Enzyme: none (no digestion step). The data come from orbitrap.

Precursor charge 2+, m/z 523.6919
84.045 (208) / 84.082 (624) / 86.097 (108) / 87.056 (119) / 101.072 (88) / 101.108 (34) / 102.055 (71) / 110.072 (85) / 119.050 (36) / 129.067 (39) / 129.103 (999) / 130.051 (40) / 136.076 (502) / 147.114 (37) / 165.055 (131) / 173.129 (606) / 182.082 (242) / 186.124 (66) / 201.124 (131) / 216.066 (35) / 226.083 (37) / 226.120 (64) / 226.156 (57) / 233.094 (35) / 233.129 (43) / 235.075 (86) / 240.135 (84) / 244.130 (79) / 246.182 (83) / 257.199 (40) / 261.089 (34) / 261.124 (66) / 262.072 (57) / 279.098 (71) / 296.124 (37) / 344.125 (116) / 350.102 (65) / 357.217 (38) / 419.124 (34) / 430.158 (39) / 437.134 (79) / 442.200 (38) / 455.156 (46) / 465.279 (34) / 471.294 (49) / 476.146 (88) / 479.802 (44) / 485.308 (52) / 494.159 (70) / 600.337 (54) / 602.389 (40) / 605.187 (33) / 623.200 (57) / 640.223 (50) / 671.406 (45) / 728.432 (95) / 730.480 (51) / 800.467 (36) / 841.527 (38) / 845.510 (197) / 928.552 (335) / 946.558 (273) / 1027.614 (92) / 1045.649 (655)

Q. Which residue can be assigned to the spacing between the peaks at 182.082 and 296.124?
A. The gap equals 114.042 and corresponds to asparagine (N), which has a residue mass of 114.043.

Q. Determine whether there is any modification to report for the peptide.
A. Yes. Mods: oxidation on M1.

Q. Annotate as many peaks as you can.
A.
182.082,y1
296.124,y2
235.075,b2
350.102,b3
437.134,b4
494.159,b5
623.200,b6
279.098,y2-NH3
419.124,b4-H2O
430.158,b5-CH4SO
476.146,b5-H2O
605.187,b6-H2O
84.045,imm E-H2O
87.056,imm N
101.072,imm Q
102.055,imm E
136.076,imm Y

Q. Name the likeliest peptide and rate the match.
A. M(+15.99)SDSGEQNY
Certainty: 99%

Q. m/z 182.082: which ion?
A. m/z 182.082 is due to y1, that is, the last residue (Y), charge 1+.

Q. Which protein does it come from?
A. Transformer-2 protein homolog beta (TRA2B, P62995), residues 1 to 9.

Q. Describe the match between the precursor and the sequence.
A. Since the calculated m/z is 523.6902, the error works out to +3.2 ppm.

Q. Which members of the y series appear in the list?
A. y1 and y2.